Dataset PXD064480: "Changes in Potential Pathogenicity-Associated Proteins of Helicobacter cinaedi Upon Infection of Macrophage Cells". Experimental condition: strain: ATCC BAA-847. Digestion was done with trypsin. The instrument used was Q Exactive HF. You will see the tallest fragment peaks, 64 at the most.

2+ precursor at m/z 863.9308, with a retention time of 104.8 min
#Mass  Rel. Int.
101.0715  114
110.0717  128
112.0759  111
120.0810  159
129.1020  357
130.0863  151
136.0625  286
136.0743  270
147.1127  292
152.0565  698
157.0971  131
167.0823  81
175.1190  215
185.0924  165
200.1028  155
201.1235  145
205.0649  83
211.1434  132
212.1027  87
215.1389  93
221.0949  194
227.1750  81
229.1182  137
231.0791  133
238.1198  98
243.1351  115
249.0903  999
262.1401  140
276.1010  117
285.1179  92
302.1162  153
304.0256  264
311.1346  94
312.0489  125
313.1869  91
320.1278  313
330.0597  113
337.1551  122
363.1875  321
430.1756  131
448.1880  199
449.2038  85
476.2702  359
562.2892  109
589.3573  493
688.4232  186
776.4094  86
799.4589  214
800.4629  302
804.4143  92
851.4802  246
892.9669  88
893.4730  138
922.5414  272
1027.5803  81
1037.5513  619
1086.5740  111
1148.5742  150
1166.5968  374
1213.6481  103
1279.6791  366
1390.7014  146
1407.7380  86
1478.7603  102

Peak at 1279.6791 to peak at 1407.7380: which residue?
Gap 128.0589: glutamine (Q), residue mass 128.0586.

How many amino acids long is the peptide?
It has 15 residues.

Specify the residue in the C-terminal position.
Lysine (K)

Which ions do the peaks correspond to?
- b2+, 249.0903
- y9+, 1037.5513
- y5+, 589.3573
- y10+, 1166.5968
- y11+, 1279.6791
- y4+, 476.2702
- y1-H2O+, 129.1020
- y3+, 363.1875
- b3+, 320.1278
- y1+, 147.1127
- Imm-Y, 136.0743
- y7+, 851.4802
- b4+, 448.1880
- a2+, 221.0949
- y6+, 688.4232
- b2-CH4SO+, 185.0924
- AQ internal, 200.1028
- b3-H2O+, 302.1162
- y1-NH3+, 130.0863
- y10-H2O+, 1148.5742
- y12-NH3+, 1390.7014
- y2+, 262.1401
- b2-H2O+, 231.0791
- b4-H2O+, 430.1756
- LE internal, 243.1351
- Imm-Q, 101.0715
- LT internal, 215.1389
- AQL internal, 313.1869
- y12+, 1407.7380
- N(deam)AYV internal, 449.2038
- LL internal, 227.1750

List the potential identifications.
M(ox)TAQLEN(deam)AYVLLTDK
Probability correct: 98%

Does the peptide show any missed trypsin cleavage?
No, none.

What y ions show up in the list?
y1, y2, y3, y4, y5, y6, y7, y9, y10, y11 and y12.

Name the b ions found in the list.
b2, b3 and b4.